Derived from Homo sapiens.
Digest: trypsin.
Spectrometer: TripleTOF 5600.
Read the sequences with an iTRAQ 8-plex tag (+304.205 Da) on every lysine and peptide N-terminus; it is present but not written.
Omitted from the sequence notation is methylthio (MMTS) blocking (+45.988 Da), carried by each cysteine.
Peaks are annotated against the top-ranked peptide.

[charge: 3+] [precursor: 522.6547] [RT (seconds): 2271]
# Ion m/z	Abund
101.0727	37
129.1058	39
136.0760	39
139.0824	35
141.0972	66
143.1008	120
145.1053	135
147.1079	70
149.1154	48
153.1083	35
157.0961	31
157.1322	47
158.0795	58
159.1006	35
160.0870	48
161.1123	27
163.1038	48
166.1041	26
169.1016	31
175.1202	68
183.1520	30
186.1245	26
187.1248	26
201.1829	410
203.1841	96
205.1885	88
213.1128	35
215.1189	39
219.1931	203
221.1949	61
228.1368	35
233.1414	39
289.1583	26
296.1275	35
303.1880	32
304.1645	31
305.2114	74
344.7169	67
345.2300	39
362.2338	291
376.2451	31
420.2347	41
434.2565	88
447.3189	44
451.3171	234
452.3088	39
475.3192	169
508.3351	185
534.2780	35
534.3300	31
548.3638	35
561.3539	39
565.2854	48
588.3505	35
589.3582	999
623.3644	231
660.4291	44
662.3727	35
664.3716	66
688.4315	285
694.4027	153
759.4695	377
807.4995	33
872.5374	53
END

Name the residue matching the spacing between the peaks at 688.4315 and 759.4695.
They sit 71.0380 apart, and that matches alanine (A) (residue mass 71.0371).

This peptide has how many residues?
It has 9 residues.

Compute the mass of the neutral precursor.
A neutral mass of 1564.942 Da follows from (m/z − 1.00728) × 3.

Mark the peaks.
y1 (451.3171), y4 (807.4995), b1 (362.2338), b2 (475.3192), b3 (589.3582), b4 (688.4315), b5 (759.4695), a2 (447.3189), LN internal (228.1368), immonium Q (101.0727), tag ion (305.2114)

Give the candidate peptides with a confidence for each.
GLNVAEVQK
How sure: confident, 99%